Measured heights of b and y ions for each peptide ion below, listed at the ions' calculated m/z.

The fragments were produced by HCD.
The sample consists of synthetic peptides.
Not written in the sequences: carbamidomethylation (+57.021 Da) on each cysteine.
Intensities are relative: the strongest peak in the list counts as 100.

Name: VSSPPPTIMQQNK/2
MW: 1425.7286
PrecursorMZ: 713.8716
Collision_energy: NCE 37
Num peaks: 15
147.113 6 y1+
187.108 4 b2+
261.156 11 y2+
389.214 5 y3+
480.253 26 y8++
517.273 10 y4+
528.779 100 y9++
577.305 33 y10++
648.313 22 y5+
761.397 14 y6+
862.445 15 y7+
959.498 67 y8+
1038.529 3 b10+
1056.551 76 y9+
1153.603 13 y10+

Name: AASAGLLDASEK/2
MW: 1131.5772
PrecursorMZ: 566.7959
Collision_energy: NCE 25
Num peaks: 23
143.081 34 b2+
147.113 3 y1+
230.114 23 b3+
276.155 2 y2+
301.151 7 b4+
358.172 7 b5+
363.187 7 y3+
388.213 1 y7++
416.724 2 y8++
434.225 12 y4+
452.243 4 y9++
471.256 8 b6+
495.759 21 y10++
531.277 4 y11++
549.251 31 y5+
584.340 3 b7+
662.336 62 y6+
699.367 1 b8+
775.420 22 y7+
832.441 100 y8+
903.478 28 y9+
990.510 47 y10+
1061.547 2 y11+

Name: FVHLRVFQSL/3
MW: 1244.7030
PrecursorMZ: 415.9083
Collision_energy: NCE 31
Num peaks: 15
110.071 82 immonium H
132.102 100 y1+
247.144 29 b2+
327.198 78 b5++
376.732 51 b6++
384.203 66 b3+
450.266 42 b7++
497.287 6 b4+
500.290 29 y8++
514.295 59 b8++
557.811 19 b9++
653.388 32 b5+
752.457 29 b6+
899.525 39 b7+
1027.584 13 b8+